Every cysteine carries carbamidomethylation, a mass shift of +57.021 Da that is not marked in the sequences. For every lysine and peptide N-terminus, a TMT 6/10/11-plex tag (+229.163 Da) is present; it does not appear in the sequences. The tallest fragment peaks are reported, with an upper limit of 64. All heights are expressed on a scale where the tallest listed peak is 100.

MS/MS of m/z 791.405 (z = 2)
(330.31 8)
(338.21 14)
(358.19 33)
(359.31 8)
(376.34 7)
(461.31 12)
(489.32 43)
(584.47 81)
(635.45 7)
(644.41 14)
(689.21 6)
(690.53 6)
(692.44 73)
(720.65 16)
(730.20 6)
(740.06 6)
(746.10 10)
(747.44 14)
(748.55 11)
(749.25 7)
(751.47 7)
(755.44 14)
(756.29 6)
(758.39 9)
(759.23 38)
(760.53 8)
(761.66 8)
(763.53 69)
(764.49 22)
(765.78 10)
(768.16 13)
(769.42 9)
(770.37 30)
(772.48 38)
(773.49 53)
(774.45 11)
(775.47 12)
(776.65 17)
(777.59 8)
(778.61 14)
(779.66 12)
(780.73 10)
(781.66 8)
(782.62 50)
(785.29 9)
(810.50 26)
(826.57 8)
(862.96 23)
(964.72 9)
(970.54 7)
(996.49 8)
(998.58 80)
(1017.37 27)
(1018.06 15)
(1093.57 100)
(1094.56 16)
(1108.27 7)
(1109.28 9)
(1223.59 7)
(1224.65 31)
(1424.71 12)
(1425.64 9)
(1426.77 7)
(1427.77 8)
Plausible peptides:
1. QMPWPEPQSPR | 99%
Formula: C68[13C]4H109N18[15N]O19S | Backbone bonds with an ion: 6 of 10 | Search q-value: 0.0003
Fragment annotation: 359.31 -> y3, 584.47 -> y5, 810.50 -> y7, 996.49 -> y8, 1093.57 -> y9, 1224.65 -> y10, 358.19 -> b1, 489.32 -> b2, 772.48 -> b4, 998.58 -> b6, 1223.59 -> b8, 755.44 -> b4-NH3, 330.31 -> a1, 461.31 -> a2, 970.54 -> a6, 782.62 -> prec-H2O++, 756.29 -> b4-NH3 M+1, 1094.56 -> y9 M+1

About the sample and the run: Organism: Homo sapiens. Digestion protease: trypsin. Spectra were acquired by CID fragmentation; the instrument was Orbitrap Fusion Lumos. The fragment scans are low resolution (about ±0.5 m/z).